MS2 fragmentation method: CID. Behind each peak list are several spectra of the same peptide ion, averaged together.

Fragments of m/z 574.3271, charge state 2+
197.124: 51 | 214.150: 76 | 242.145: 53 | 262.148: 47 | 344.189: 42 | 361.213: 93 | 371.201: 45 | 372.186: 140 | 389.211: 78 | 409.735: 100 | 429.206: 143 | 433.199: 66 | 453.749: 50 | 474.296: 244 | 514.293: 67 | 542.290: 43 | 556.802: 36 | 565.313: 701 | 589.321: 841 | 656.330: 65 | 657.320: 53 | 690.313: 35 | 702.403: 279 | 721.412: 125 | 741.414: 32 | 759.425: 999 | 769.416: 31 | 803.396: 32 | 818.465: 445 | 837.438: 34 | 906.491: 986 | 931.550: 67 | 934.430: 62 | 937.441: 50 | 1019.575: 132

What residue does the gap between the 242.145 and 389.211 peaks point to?
The separation is 147.066, consistent with phenylalanine (F) at residue mass 147.068.

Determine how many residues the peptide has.
It contains 10 residues.

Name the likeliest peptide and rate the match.
QLFGIDLVSR
Probability correct: 99%

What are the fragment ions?
y7	759.43
y8	906.49
y5	589.32
prec-H2O++	565.31
y6	702.40
y4	474.30
b4-NH3	429.21
b3-NH3	372.19
y9	1019.58
y3	361.21
b3	389.21
a2	214.15
int(FGID)	433.20
b6-H2O	656.33
b6-NH3	657.32
b2	242.15
y8++	453.75
y2	262.15
b3-H2O	371.20
b5-NH3	542.29
y3-NH3	344.19
y7-H2O	741.41
b7-H2O	769.42

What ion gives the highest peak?
It is y7 at m/z 759.425: the last 7 residues (GIDLVSR), charge 1+.

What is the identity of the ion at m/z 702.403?
The peak at m/z 702.403 is assigned to y6, which represents the last 6 residues (IDLVSR), charge 1+.

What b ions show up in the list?
b2 and b3.

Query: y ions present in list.
y2, y3, y4, y5, y6, y7, y8 and y9.